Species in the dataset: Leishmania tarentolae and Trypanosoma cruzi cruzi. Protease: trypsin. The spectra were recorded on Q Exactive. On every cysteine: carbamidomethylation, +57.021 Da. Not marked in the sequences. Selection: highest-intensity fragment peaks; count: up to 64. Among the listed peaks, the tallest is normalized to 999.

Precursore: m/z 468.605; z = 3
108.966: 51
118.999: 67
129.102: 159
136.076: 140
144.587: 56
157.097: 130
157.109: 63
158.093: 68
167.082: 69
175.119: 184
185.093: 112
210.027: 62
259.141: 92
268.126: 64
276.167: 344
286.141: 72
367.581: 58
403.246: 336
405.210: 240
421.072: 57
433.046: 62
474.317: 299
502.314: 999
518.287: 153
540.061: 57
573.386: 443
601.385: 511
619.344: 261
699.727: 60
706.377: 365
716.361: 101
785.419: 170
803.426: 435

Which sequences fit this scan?
* RFVVVPSTIETR, 99%

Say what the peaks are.
502.314 -> b4 | 601.385 -> b5 | 573.386 -> a5 | 803.426 -> y7 | 706.377 -> y6 | 276.167 -> y2 | 403.246 -> b3 | 474.317 -> a4 | 619.344 -> y5 | 405.210 -> y3 | 175.119 -> y1 | 785.419 -> y7-H2O | 157.097 -> int(PS-CO) | 185.093 -> int(PS) | 259.141 -> y2-NH3 | 286.141 -> int(PST) | 167.082 -> int(PS-H2O) | 158.093 -> y1-NH3 | 157.109 -> y1-H2O

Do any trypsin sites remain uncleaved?
The peptide has 1, after R1.